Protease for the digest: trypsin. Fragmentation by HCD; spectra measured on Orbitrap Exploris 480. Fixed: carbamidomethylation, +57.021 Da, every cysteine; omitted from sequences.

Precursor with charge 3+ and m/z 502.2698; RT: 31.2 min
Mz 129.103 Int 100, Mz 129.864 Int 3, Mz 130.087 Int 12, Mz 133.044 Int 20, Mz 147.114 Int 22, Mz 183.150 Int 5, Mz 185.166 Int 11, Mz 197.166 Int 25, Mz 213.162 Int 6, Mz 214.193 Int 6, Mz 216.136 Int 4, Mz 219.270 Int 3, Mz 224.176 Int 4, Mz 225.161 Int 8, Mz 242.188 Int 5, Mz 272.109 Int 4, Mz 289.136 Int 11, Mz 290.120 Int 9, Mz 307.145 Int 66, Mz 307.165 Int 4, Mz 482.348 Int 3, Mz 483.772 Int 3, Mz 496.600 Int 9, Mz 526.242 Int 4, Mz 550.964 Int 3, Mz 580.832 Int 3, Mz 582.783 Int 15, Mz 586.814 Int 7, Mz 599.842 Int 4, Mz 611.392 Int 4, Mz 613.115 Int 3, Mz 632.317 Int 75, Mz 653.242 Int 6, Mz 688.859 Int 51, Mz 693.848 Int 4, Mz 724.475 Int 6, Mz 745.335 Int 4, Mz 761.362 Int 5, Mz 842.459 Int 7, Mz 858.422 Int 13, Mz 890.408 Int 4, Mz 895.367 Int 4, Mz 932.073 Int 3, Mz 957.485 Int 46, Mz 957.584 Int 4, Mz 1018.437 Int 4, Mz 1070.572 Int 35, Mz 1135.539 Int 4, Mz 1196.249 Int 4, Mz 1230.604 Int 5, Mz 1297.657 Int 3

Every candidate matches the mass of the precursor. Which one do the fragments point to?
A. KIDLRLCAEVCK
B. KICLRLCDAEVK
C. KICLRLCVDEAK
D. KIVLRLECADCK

KIVLRLECADCK, listed as D.

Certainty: 0.99
Fragment assignments: {"y1": 147.114, "y2": 307.145, "y5": 653.242, "y7": 895.367, "y8++": 526.242, "y9++": 582.783, "y10++": 632.317, "y11++": 688.859, "b2": 242.188, "b10++": 599.842, "y1-H2O": 129.103, "y1-NH3": 130.087, "y2-H2O": 289.136, "y2-NH3": 290.120, "b2-H2O": 224.176, "b2-NH3": 225.161, "a2": 214.193, "prec-NH3+++": 496.600, "int(IV-CO)": 185.166, "int(IV)": 213.162, "int(IVLR)": 482.348, "imm(C(cam))": 133.044}